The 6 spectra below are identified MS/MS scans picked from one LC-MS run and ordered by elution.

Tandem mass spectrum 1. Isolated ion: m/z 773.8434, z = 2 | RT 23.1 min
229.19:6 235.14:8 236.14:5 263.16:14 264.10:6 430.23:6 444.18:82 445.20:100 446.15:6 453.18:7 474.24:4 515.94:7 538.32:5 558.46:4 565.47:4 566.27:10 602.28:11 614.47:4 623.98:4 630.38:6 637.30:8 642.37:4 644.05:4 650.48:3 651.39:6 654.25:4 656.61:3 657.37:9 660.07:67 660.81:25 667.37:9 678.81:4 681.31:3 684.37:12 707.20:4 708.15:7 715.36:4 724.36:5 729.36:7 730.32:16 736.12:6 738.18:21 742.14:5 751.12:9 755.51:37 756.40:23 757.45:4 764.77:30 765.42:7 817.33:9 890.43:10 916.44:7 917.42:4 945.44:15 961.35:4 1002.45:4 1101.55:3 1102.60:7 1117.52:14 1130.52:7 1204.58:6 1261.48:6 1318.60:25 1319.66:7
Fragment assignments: [(430.23, "y5+"), (602.28, "y7+"), (730.32, "y8+"), (890.43, "y9+"), (961.35, "y10+"), (724.36, "y15++"), (657.37, "b7+"), (817.33, "b8+"), (945.44, "b9+"), (1002.45, "b10+"), (1117.52, "b11+"), (453.18, "b5-H2O+"), (558.46, "a6+"), (660.07, "y14++ or b14++"), (1318.60, "y14+ or b14+"), (764.77, "prec-H2O++")]
Possible peptides: {"VEGGKDAC(+57.02)QGDSGGPL": "high, 99%"}

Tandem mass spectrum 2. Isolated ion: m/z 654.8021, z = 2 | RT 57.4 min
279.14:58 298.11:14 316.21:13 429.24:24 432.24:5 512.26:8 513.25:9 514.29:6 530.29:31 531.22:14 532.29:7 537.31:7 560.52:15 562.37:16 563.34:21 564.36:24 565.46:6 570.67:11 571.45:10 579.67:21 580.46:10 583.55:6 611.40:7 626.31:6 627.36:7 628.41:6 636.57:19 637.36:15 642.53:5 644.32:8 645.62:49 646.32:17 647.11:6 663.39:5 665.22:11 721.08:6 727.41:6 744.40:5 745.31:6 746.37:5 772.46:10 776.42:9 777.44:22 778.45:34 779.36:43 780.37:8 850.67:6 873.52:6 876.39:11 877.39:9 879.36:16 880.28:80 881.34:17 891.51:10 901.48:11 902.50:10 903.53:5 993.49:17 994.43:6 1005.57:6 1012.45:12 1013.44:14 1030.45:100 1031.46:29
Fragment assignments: [(279.14, "y2+"), (537.31, "y4+"), (665.22, "y5+"), (779.36, "y6+"), (880.28, "y7+"), (993.49, "y8+"), (316.21, "b3+"), (429.24, "b4+"), (530.29, "b5+"), (644.32, "b6+"), (772.46, "b7+"), (901.48, "b8+"), (1030.45, "b9+"), (298.11, "b3-H2O+"), (512.26, "b5-H2O+"), (626.31, "b6-H2O+"), (627.36, "b6-NH3+"), (1012.45, "b9-H2O+"), (1013.44, "b9-NH3+"), (744.40, "a7+"), (873.52, "a8+"), (645.62, "prec-H2O++"), (531.22, "b5+ 13C"), (780.37, "y6+ 13C"), (881.34, "y7+ 13C"), (994.43, "y8+ 13C"), (1031.46, "b9+ 13C")]
Possible peptides: {"DTVITNQEEPY": "high, 99%"}

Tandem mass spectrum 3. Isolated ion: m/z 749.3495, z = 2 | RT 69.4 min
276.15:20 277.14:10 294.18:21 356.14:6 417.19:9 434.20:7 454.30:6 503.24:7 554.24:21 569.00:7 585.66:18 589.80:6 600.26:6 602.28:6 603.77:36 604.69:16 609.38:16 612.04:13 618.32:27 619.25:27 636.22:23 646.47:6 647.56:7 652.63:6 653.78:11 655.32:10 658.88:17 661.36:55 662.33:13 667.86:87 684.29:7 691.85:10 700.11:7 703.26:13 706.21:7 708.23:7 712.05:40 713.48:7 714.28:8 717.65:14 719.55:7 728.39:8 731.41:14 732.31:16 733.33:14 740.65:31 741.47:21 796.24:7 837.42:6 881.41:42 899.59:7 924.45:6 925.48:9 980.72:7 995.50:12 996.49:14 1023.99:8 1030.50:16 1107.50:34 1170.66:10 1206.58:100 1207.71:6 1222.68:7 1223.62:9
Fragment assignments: [(294.18, "y2+"), (609.38, "y5+"), (708.23, "y6+"), (837.42, "y7+"), (924.45, "y8+"), (995.50, "y9+"), (1222.68, "y11+"), (612.04, "y11++"), (647.56, "y12++"), (276.15, "b3+"), (503.24, "b5+"), (661.36, "b7+"), (740.65, "prec-H2O++"), (662.33, "b7+ 13C")]
Possible peptides: {"M(+15.99)GANIASEVADEKF": "high, 99%"}

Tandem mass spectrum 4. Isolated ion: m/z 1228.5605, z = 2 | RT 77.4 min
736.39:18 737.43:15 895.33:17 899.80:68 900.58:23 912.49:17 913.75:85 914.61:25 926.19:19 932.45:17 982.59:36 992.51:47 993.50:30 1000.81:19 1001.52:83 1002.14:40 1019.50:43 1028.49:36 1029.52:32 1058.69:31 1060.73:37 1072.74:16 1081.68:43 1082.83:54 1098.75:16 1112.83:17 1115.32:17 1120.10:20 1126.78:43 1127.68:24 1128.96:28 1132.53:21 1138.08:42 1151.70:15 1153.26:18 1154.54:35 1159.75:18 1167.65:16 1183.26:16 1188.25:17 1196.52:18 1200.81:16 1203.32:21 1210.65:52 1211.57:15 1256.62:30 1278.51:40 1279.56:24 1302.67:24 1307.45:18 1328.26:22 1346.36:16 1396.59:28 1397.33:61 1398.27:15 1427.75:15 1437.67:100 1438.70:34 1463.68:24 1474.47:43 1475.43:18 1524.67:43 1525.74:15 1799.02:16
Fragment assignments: [(982.59, "y8+"), (1154.54, "y10+"), (1437.67, "y13+"), (1524.67, "y14+"), (1098.75, "y20++"), (932.45, "b8+"), (1019.50, "b9+"), (1302.67, "b12+"), (1081.68, "b20++"), (1138.08, "b21++"), (1001.52, "b9-H2O+"), (1438.70, "y13+ 13C"), (1525.74, "y14+ 13C")]
Possible peptides: {"M(+15.99)LLATEEQSPGEGDGNC(+57.02)VTRIY": "fairly high, 90%"}

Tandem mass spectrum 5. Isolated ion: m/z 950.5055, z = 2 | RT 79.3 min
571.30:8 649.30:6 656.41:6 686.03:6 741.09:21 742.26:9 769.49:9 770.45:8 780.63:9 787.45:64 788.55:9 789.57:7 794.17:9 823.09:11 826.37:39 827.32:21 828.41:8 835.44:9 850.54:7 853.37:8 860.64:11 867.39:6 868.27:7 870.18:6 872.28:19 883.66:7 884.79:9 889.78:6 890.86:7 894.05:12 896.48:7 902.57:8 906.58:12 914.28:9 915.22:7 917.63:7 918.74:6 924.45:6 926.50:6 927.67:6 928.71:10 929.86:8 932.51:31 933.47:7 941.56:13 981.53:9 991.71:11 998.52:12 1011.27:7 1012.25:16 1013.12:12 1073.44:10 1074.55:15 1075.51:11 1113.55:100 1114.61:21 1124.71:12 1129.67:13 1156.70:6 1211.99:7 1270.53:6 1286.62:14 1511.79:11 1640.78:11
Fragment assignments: [(787.45, "y7+"), (902.57, "y8+"), (1286.62, "y11+"), (998.52, "b9+"), (1113.55, "b10+"), (649.30, "b12++"), (1511.79, "b14+"), (1640.78, "b15+"), (769.49, "y7-H2O+"), (1156.70, "y10-NH3+"), (981.53, "b9-NH3+"), (941.56, "prec-H2O++"), (788.55, "y7+ 13C"), (1114.61, "b10+ 13C")]
Possible peptides: {"VGTQIDLRDDPSTIEKL": "high, 99%"}

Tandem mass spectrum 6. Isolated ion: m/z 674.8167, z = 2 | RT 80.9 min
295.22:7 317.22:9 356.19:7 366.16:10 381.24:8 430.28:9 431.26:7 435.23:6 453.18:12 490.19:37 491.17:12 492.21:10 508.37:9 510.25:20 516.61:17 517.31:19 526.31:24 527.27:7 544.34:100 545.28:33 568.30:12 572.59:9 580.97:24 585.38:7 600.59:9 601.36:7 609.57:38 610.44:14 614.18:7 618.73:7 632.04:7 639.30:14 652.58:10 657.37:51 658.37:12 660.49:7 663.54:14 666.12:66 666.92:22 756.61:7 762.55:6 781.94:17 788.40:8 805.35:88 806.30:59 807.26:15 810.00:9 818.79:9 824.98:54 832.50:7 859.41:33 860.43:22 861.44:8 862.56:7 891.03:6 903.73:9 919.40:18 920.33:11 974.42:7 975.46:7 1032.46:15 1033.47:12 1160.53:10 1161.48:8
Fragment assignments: [(317.22, "y3+"), (430.28, "y4+"), (544.34, "y5+"), (859.41, "y8+"), (974.42, "y9+"), (490.19, "b4+"), (805.35, "b7+"), (919.40, "b8+"), (1032.46, "b9+"), (1160.53, "b10+"), (526.31, "y5-H2O+"), (788.40, "b7-NH3+"), (666.12, "prec-H2O++"), (491.17, "b4+ 13C"), (545.28, "y5+ 13C"), (806.30, "b7+ 13C"), (860.43, "y8+ 13C"), (920.33, "b8+ 13C"), (1161.48, "b10+ 13C")]
Possible peptides: {"VM(+15.99)QDPSMNLQGL": "high, 99%"}

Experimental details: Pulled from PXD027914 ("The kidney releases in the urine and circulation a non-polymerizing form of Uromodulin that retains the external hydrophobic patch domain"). This one is from Homo sapiens. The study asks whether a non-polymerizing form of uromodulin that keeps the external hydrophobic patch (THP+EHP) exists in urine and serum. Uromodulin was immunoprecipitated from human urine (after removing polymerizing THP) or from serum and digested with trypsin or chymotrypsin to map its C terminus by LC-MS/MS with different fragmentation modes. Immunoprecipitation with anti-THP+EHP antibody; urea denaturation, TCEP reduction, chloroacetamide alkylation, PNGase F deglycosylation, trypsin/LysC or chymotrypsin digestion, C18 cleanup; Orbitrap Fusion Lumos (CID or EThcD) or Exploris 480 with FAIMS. The sample: method: Orbitrap Fusion Lumos, chymotrypsin digest, CID. The protease here was chymotrypsin. Ions fragmented via CID. The fragment scans are low resolution (about ±0.5 m/z).